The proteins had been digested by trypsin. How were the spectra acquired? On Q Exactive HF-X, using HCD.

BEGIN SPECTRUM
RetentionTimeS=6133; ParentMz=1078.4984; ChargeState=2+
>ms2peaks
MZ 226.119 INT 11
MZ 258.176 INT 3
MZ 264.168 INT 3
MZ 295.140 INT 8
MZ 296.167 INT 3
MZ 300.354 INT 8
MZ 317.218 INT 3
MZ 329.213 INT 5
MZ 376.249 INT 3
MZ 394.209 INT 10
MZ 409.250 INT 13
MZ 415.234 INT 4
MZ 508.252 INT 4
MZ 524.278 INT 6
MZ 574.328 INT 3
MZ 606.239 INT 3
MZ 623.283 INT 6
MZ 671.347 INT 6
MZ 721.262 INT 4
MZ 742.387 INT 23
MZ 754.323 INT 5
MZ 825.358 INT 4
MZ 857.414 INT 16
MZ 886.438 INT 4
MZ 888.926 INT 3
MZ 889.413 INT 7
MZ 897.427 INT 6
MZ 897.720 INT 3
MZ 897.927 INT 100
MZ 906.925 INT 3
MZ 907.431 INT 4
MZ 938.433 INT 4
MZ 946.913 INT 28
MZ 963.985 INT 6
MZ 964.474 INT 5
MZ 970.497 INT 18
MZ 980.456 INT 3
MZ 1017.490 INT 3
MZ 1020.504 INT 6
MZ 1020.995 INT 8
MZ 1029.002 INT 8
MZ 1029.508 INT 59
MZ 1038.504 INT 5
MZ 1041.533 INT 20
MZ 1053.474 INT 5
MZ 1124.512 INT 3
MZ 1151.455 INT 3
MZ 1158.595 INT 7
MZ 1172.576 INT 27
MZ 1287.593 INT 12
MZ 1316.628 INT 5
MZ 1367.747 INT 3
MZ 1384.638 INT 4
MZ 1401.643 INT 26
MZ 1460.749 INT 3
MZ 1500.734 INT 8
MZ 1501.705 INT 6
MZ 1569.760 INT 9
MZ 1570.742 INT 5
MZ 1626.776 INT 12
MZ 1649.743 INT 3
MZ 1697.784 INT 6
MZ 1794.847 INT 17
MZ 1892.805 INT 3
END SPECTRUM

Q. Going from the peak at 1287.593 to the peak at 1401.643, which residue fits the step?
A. Delta = 114.050; match: asparagine (N) (residue mass 114.043).

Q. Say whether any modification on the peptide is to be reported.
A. Yes. Reportable: a SILAC label on K2, phosphorylation on S6 and a heavy SILAC label on R19.

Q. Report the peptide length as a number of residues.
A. Length: 19 residues.

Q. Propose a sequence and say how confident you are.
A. {"MK[Label:2H(4)]PAGS[Phospho]VNDMALDAFDLDR[Label:13C(6)]": "confident"}

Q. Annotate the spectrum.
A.
  897.927 y17-H3PO4^2
  1029.508 precursor-H3PO4^2
  946.913 y17^2
  1172.576 y10
  1401.643 y12
  742.387 y6
  1041.533 y9
  970.497 y8
  1794.847 y17-H3PO4
  857.414 y7
  409.250 y3
  1287.593 y11
  226.119 internal-PAG
  671.347 y5
  963.985 y18-H3PO4^2
  524.278 y4
  1697.784 y16-H3PO4
  1316.628 b13-H3PO4
  886.438 b9-H3PO4
  415.234 b4-NH3
  825.358 y14-H2O^2
  1017.490 b10-H3PO4
  264.168 b2
  1892.805 y17
  296.167 y2
  1649.743 b16-H3PO4

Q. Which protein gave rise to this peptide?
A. Ena/VASP-like protein (EVL, Q9UI08), residues 364 to 382.

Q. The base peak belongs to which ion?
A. The signal at m/z 897.927 corresponds to y17-H3PO4^2, namely the last 17 residues (PAGSVNDMALDAFDLDR), charge 2+ after loss of phosphoric acid.

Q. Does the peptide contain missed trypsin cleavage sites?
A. The peptide contains none.